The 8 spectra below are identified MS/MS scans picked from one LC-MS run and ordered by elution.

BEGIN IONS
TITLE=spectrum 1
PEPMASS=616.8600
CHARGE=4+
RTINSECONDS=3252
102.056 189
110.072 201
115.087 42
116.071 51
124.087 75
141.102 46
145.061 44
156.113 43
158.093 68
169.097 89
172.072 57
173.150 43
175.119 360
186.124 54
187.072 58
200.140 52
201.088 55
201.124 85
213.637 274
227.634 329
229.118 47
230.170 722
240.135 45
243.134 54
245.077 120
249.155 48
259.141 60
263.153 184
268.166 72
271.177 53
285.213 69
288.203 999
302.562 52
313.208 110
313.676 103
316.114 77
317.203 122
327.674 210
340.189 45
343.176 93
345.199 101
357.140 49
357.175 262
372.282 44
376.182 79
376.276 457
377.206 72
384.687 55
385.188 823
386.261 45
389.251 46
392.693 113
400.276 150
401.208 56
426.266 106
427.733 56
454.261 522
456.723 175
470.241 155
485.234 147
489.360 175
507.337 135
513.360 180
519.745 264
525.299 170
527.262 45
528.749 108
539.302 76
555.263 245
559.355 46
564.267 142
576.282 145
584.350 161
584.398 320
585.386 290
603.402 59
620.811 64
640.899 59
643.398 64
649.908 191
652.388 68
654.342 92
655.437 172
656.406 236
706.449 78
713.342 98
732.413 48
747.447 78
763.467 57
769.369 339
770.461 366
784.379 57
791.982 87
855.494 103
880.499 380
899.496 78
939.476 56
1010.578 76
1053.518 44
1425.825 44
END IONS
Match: [TMT6plex]-SHAEDLGNLEGVK[TMT6plex]PAVLTR (0.90)
PTMs: a TMT 6/10/11-plex tag on the N-terminus and a TMT 6/10/11-plex tag on K13; Molecular formula: C102[13C]8H184N28[15N]2O33; Theoretical neutral mass: 2463.3851 Da; Error: +10.4 ppm; Neutral mass: 2463.411 Da
Fragment ions: y1 at 175.119 | y3 at 389.251 | y5 at 559.355 | y6 at 656.406 | y7++ at 507.337 | y9++ at 585.386 | y10++ at 649.908 | y11++ at 706.449 | y12++ at 763.467 | y13++ at 791.982 | b1 at 317.203 | b2 at 454.261 | b2++ at 227.634 | b3 at 525.299 | b3++ at 263.153 | b4 at 654.342 | b4++ at 327.674 | b5 at 769.369 | b5++ at 385.188 | b7 at 939.476 | b7++ at 470.241 | b8 at 1053.518 | b8++ at 527.262 | y1-NH3 at 158.093 | y2-NH3 at 259.141 | y3-H2O++ at 186.124 | y5-H2O++ at 271.177 | y10-H2O++ at 640.899 | b5-H2O++ at 376.182 | a2 at 426.266 | internal-PAV at 268.166 | internal-AED at 316.114 | internal-NLE at 357.175 | internal-EGVK[TMT6plex] at 643.398 | imm E at 102.056 | imm H at 110.072 | intact tag at 230.170

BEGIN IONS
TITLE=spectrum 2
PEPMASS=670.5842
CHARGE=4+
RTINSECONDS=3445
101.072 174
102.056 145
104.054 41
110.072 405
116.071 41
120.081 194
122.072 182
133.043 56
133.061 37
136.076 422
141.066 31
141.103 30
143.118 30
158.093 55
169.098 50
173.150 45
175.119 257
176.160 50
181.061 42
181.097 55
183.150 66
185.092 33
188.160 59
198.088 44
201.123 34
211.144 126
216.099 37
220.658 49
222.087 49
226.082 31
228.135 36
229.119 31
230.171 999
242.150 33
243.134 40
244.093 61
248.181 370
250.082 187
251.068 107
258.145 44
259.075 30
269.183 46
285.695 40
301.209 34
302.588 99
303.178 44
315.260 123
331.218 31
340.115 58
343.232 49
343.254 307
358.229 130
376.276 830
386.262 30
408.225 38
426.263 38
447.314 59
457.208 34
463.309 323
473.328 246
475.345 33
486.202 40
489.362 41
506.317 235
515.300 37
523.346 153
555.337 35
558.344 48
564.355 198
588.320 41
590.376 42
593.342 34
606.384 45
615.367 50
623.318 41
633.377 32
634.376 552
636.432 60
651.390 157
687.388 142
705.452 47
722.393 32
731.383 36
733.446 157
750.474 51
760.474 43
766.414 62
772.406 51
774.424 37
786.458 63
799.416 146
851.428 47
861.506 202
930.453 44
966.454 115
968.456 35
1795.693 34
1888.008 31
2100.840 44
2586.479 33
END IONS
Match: [TMT6plex]-LYQVQYEM[Oxidation]PLC[Carbamidomethyl]DQDSTSK[TMT6plex] (0.99)
PTMs: a TMT 6/10/11-plex tag on the N-terminus, oxidation on M8, carbamidomethylation on C11 and a TMT 6/10/11-plex tag on K18; Molecular formula: C110[13C]8H185N25[15N]2O39S2; Theoretical neutral mass: 2678.2974 Da; Error: +3.9 ppm; Neutral mass: 2678.308 Da
Fragment ions: y1 at 376.276 | y2 at 463.309 | y3 at 564.355 | y4 at 651.390 | y5 at 766.414 | b1 at 343.254 | b2 at 506.317 | b3 at 634.376 | b4 at 733.446 | b5 at 861.506 | y4-H2O at 633.377 | a1 at 315.260 | a3 at 606.384 | a4 at 705.452 | internal-PLC[Carbamidomethyl]D at 486.202 | imm Q at 101.072 | imm E at 102.056 | imm M at 104.054 | imm C(cam) at 133.043 | imm Y at 136.076 | intact tag at 230.171

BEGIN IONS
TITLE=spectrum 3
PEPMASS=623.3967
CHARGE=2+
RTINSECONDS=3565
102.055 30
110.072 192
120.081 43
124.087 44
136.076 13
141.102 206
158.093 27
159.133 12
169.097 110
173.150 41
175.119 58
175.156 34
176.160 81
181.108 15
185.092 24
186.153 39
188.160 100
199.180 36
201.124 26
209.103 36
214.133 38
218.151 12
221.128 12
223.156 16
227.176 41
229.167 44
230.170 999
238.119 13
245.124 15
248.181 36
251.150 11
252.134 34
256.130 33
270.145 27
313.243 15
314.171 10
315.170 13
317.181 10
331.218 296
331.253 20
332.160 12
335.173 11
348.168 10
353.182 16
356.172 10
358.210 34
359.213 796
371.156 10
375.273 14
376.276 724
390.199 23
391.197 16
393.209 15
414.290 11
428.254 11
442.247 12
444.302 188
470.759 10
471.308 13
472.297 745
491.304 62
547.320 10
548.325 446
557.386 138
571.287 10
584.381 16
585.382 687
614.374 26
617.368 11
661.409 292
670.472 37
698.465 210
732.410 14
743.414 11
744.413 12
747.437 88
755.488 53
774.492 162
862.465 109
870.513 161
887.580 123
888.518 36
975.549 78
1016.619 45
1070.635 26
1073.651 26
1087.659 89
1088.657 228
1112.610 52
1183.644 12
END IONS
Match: [TMT6plex]-ELLIGDK[TMT6plex] (0.99)
PTMs: a TMT 6/10/11-plex tag on the N-terminus and a TMT 6/10/11-plex tag on K7; Molecular formula: C51[13C]8H102N10[15N]2O16; Theoretical neutral mass: 1244.7746 Da; Error: +3.4 ppm; Neutral mass: 1244.779 Da
Fragment ions: y1 at 376.276 | y2 at 491.304 | y3 at 548.325 | y4 at 661.409 | y5 at 774.492 | y6 at 887.580 | b1 at 359.213 | b2 at 472.297 | b3 at 585.382 | b4 at 698.465 | b5 at 755.488 | b6 at 870.513 | a1 at 331.218 | a2 at 444.302 | a3 at 557.386 | a4 at 670.472 | internal-LL-CO at 199.180 | internal-LL at 227.176 | imm E at 102.055 | intact tag at 230.170

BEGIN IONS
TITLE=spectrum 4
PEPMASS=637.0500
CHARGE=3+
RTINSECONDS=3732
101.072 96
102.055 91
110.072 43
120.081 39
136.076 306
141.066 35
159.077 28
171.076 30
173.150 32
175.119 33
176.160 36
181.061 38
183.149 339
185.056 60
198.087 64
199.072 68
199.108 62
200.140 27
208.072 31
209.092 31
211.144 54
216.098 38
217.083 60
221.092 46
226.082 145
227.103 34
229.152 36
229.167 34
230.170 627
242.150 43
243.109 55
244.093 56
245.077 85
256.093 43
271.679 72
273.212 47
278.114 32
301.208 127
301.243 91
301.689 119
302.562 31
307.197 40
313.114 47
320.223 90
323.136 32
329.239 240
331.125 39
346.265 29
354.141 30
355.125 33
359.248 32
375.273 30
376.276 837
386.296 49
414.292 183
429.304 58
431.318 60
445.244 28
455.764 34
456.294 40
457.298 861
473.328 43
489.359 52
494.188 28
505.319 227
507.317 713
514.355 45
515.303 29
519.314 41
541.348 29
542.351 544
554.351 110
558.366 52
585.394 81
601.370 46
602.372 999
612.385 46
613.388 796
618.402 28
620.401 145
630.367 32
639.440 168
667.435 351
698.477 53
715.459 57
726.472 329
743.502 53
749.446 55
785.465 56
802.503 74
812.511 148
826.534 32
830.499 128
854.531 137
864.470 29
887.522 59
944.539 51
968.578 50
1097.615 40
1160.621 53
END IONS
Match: [TMT6plex]-ALQALQNEPIPEK[TMT6plex] (0.90)
PTMs: a TMT 6/10/11-plex tag on the N-terminus and a TMT 6/10/11-plex tag on K13; Molecular formula: C80[13C]8H147N19[15N]2O25; Theoretical neutral mass: 1908.1086 Da; Error: +10.2 ppm; Neutral mass: 1908.128 Da
Fragment ions: y1 at 376.276 | y2 at 505.319 | y3 at 602.372 | y3++ at 301.689 | y4 at 715.459 | y5 at 812.511 | b1 at 301.208 | b2 at 414.292 | b3 at 542.351 | b4 at 613.388 | b5 at 726.472 | b6 at 854.531 | b7 at 968.578 | b8 at 1097.615 | y1-NH3 at 359.248 | a1 at 273.212 | a2 at 386.296 | a3 at 514.355 | a4 at 585.394 | a5 at 698.477 | a6 at 826.534 | imm Q at 101.072 | imm E at 102.055 | intact tag at 230.170

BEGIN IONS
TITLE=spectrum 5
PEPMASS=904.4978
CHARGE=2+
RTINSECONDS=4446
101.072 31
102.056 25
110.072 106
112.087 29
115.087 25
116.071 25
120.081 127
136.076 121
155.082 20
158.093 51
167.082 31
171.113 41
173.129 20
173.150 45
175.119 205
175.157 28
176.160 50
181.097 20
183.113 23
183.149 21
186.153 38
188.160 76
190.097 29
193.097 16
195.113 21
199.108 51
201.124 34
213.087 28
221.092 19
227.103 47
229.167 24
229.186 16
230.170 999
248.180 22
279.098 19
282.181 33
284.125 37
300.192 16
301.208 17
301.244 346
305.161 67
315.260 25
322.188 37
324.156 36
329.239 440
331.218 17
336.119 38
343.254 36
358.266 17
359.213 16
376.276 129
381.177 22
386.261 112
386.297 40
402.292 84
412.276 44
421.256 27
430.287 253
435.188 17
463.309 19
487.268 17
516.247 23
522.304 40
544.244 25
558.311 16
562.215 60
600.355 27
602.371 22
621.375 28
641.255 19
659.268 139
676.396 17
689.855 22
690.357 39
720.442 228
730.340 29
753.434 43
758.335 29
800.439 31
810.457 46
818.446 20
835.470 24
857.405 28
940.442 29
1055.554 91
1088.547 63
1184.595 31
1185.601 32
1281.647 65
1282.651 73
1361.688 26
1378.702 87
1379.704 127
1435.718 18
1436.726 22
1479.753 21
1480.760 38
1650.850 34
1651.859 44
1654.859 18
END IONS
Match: [TMT6plex]-VTPPEGYDVVTVFR (0.99)
PTMs: a TMT 6/10/11-plex tag on the N-terminus; Molecular formula: C81[13C]4H131N18[15N]O24; Theoretical neutral mass: 1806.9719 Da; Error: +5.1 ppm; Neutral mass: 1806.981 Da
Fragment ions: y1 at 175.119 | y2 at 322.188 | y3 at 421.256 | y4 at 522.304 | y5 at 621.375 | y6 at 720.442 | y7 at 835.470 | y9 at 1055.554 | y10 at 1184.595 | y11 at 1281.647 | y12 at 1378.702 | y12++ at 689.855 | y13 at 1479.753 | b1 at 329.239 | b2 at 430.287 | b5 at 753.434 | b6 at 810.457 | b8 at 1088.547 | y1-NH3 at 158.093 | y2-NH3 at 305.161 | y7-NH3 at 818.446 | b2-H2O at 412.276 | a1 at 301.244 | a2 at 402.292 | internal-TP-CO at 171.113 | internal-VT-CO at 173.129 | internal-TP-H2O at 181.097 | internal-VT-H2O at 183.113 | internal-GY-CO at 193.097 | internal-PP at 195.113 | internal-TP at 199.108 | internal-VT at 201.124 | internal-GY at 221.092 | internal-PE at 227.103 | internal-YD at 279.098 | internal-VVT-H2O at 282.181 | internal-PEG at 284.125 | internal-VVT at 300.192 | internal-PPE at 324.156 | internal-GYD at 336.119 | internal-PPEG at 381.177 | internal-GYDV at 435.188 | internal-PPEGY at 544.244 | internal-PEGYD at 562.215 | internal-PPEGYD at 659.268 | imm E at 102.056 | imm R-NH3 at 112.087 | imm F at 120.081 | imm Y at 136.076 | intact tag at 230.170 | y10 M+1 at 1185.601 | y11 M+1 at 1282.651 | y12 M+1 at 1379.704

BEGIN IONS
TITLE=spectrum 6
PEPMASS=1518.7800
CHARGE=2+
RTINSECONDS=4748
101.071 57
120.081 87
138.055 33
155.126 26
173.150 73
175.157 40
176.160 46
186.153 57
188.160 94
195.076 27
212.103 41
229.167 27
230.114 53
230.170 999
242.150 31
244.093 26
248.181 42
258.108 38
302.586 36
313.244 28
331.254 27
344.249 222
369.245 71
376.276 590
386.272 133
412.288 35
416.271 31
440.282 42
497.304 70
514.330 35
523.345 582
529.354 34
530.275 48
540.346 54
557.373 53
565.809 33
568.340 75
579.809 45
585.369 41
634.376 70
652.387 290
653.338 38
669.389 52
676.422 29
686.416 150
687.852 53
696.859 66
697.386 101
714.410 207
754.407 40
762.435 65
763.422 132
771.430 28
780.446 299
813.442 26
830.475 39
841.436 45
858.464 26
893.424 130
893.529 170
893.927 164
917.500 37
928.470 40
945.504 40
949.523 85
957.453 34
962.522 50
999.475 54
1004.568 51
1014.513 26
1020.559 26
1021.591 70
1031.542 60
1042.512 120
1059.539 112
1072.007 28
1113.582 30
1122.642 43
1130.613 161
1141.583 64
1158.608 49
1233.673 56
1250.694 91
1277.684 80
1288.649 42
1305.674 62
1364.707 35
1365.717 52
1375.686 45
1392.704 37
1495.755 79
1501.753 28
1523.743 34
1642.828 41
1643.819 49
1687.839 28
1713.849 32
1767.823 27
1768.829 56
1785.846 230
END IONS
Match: [TMT6plex]-RAGAEGSSNVFSMFDQTQIQEFK[TMT6plex] as its M+1 isotope (0.90)
PTMs: a TMT 6/10/11-plex tag on the N-terminus and a TMT 6/10/11-plex tag on K23; Molecular formula: C127[13C]8H209N33[15N]2O42S; Theoretical neutral mass: 3034.5224 Da; Neutral mass: 3035.545 Da (M+1 peak)
Fragment ions: y1 at 376.276 | y2 at 523.345 | y3 at 652.387 | y4 at 780.446 | y5 at 893.529 | y6 at 1021.591 | y7 at 1122.642 | y8 at 1250.694 | y9 at 1365.717 | y11 at 1643.819 | b1 at 386.272 | b3 at 514.330 | b4 at 585.369 | b5 at 714.410 | b6 at 771.430 | b7 at 858.464 | b8 at 945.504 | b9 at 1059.539 | b10 at 1158.608 | b11 at 1305.674 | b11++ at 653.338 | b12 at 1392.704 | b12++ at 696.859 | b13 at 1523.743 | b15 at 1785.846 | b15++ at 893.424 | b16++ at 957.453 | b18++ at 1072.007 | y3-H2O at 634.376 | y4-H2O at 762.435 | y4-NH3 at 763.422 | y6-NH3 at 1004.568 | y8-NH3 at 1233.673 | y10-NH3 at 1495.755 | y12-NH3 at 1713.849 | b2-NH3 at 440.282 | b3-NH3 at 497.304 | b4-NH3 at 568.340 | b5-NH3 at 697.386 | b6-NH3 at 754.407 | b7-NH3 at 841.436 | b8-NH3 at 928.470 | b9-NH3 at 1042.512 | b10-NH3 at 1141.583 | b11-NH3 at 1288.649 | b12-NH3 at 1375.686 | b12-H2O++ at 687.852 | b15-H2O at 1767.823 | b15-NH3 at 1768.829 | b17-NH3++ at 999.475 | a4 at 557.373 | a5 at 686.416 | a8 at 917.500 | a9 at 1031.542 | a10 at 1130.613 | a11 at 1277.684 | a12 at 1364.707 | internal-QT-H2O at 212.103 | internal-QT at 230.114 | internal-QI at 242.150 | internal-DQ at 244.093 | internal-QE at 258.108 | imm Q at 101.071 | imm F at 120.081 | intact tag at 230.170 | b15++ M+1 at 893.927

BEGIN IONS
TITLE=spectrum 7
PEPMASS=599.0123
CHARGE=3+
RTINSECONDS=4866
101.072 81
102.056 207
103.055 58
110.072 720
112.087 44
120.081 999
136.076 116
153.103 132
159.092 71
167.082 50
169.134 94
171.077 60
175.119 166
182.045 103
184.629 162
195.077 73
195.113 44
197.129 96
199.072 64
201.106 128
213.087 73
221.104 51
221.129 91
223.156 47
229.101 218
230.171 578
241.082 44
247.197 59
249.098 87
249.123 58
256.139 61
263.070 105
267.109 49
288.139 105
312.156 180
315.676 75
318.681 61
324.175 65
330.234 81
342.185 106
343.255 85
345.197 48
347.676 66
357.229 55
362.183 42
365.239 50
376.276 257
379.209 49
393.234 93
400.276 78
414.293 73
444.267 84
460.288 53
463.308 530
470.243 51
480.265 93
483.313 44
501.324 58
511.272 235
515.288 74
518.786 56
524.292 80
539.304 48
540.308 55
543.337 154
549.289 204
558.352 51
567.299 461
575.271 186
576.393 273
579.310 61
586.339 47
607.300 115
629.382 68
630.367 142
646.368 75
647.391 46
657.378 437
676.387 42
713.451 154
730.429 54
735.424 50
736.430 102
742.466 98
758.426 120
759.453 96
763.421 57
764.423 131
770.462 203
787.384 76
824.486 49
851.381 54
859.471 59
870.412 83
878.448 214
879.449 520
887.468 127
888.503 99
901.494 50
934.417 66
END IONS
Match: [TMT6plex]-LAENIHELWALTR (0.99)
PTMs: a TMT 6/10/11-plex tag on the N-terminus; Molecular formula: C79[13C]4H132N21[15N]O22; Theoretical neutral mass: 1793.9991 Da; Error: +8.9 ppm; Neutral mass: 1794.015 Da
Fragment ions: y1 at 175.119 | y4 at 460.288 | y5 at 646.368 | y6 at 759.453 | y7 at 888.503 | b1 at 343.255 | b2 at 414.293 | b3 at 543.337 | b4 at 657.378 | b5 at 770.462 | b7++ at 518.786 | a4 at 629.382 | a5 at 742.466 | imm E at 102.056 | imm H at 110.072 | imm R-NH3 at 112.087 | imm W at 159.092 | intact tag at 230.171

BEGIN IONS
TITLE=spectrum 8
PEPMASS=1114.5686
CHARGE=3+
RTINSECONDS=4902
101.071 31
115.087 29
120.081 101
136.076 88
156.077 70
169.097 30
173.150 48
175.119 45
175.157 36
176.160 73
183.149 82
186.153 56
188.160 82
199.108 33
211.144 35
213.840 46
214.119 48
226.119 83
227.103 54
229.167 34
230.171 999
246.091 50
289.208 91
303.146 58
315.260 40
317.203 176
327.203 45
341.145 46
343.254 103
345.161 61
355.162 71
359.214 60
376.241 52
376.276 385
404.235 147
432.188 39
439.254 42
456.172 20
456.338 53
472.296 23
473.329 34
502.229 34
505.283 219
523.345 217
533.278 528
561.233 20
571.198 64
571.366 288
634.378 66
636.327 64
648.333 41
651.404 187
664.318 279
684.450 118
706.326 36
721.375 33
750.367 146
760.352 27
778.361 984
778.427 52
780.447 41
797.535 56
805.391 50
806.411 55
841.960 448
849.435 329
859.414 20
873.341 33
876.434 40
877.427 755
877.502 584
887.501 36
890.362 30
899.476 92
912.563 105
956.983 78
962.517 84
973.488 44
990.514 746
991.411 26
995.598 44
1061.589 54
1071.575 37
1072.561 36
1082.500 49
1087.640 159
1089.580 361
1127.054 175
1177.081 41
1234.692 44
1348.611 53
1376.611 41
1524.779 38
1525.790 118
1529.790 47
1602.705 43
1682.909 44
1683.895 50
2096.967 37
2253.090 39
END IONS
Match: [TMT6plex]-SSEMNVLVPQDDDYREFPIPEQFK[TMT6plex] (0.99)
PTMs: a TMT 6/10/11-plex tag on the N-terminus and a TMT 6/10/11-plex tag on K24; Molecular formula: C144[13C]8H231N33[15N]2O47S; Theoretical neutral mass: 3340.6691 Da; Error: +4.4 ppm; Neutral mass: 3340.684 Da
Fragment ions: y1 at 376.276 | y2 at 523.345 | y3 at 651.404 | y4 at 780.447 | y5 at 877.502 | y5++ at 439.254 | y7 at 1087.640 | y8 at 1234.692 | y11 at 1682.909 | y11++ at 841.960 | y12++ at 899.476 | y13++ at 956.983 | y16 at 2253.090 | y16++ at 1127.054 | b1 at 317.203 | b2 at 404.235 | b3 at 533.278 | b4 at 664.318 | b5 at 778.361 | b6 at 877.427 | b7 at 990.514 | b8 at 1089.580 | y3-NH3 at 634.378 | b5-H2O at 760.352 | b6-H2O at 859.414 | b7-NH3 at 973.488 | b8-H2O at 1071.575 | b8-NH3 at 1072.561 | a1 at 289.208 | a2 at 376.241 | a3 at 505.283 | a4 at 636.327 | a5 at 750.367 | a6 at 849.435 | a7 at 962.517 | a8 at 1061.589 | internal-PI-CO at 183.149 | internal-PE-CO at 199.108 | internal-PI at 211.144 | internal-NV at 214.119 | internal-PQ at 226.119 | internal-PE at 227.103 | internal-MN at 246.091 | internal-NVL at 327.203 | internal-PQD at 341.145 | internal-MNV at 345.161 | internal-PEQ at 355.162 | internal-PQDD at 456.172 | internal-PEQF at 502.229 | internal-PQDDD at 571.198 | imm Q at 101.071 | imm F at 120.081 | imm Y at 136.076 | intact tag at 230.171

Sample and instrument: The sample originates from Mus musculus. Sample conditions: material: skeletal muscle. Digest: trypsin. Mass spectrometer used: Q Exactive HF.